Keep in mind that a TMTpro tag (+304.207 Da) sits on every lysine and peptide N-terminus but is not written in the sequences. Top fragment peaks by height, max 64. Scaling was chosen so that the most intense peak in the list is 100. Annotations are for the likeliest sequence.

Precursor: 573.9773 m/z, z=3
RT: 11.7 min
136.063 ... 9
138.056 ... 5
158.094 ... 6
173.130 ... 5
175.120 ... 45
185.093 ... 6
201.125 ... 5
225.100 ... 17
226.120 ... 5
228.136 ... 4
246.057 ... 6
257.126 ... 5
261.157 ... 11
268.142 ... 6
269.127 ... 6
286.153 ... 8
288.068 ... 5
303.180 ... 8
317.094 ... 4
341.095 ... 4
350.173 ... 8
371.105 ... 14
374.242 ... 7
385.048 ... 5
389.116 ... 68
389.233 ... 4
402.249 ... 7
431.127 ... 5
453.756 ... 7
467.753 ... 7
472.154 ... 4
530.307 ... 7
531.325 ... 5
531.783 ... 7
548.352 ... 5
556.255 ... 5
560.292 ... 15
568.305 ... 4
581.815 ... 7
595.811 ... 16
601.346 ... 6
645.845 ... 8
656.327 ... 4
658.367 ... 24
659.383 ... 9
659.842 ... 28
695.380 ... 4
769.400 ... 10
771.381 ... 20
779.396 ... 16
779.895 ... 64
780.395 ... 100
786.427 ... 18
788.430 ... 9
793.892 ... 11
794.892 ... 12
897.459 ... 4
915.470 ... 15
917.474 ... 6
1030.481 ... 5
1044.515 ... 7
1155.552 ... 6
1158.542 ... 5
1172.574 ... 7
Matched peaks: 175.120 -> y1, 303.180 -> y2, 402.249 -> y3, 530.307 -> y4, 601.346 -> y5, 658.367 -> y6, 786.427 -> y7, 915.470 -> y8, 1044.515 -> y9, 1172.574 -> y10, 548.352 -> b2, 467.753 -> b5^2, 531.783 -> b6^2, 560.292 -> b7^2, 595.811 -> b8^2, 659.842 -> b9^2, 158.094 -> y1-NH3, 286.153 -> y2-NH3, 769.400 -> y7-NH3, 897.459 -> y8-H2O, 1155.552 -> y10-NH3, 656.327 -> y11-NH3^2, 531.325 -> b2-NH3, 659.383 -> b3-NH3, 788.430 -> b4-NH3, 917.474 -> b5-NH3, 568.305 -> parent-NH3^3, 257.126 -> QGA internal
Rank 1: SRQEEQGAQVQR
Confidence: very strong
Modified residues: only the fixed ones
Elemental formula: C63[13C]7H119N23[15N]2O25
Error: +6.7 ppm
Explained intensity: 39%
Protein match: Calcium-binding and coiled-coil domain-containing protein 1 (Calcoco1, Q8CGU1)
Position in protein: 305-316
Order taken from the database: S1-R2

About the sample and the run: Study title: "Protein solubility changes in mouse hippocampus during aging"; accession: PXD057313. This sample is of Mus musculus origin. Sample conditions: run type: fraction series; material: hippocampus; fraction: 14. enzyme=trypsin. Setup: Orbitrap Exploris 480, HCD.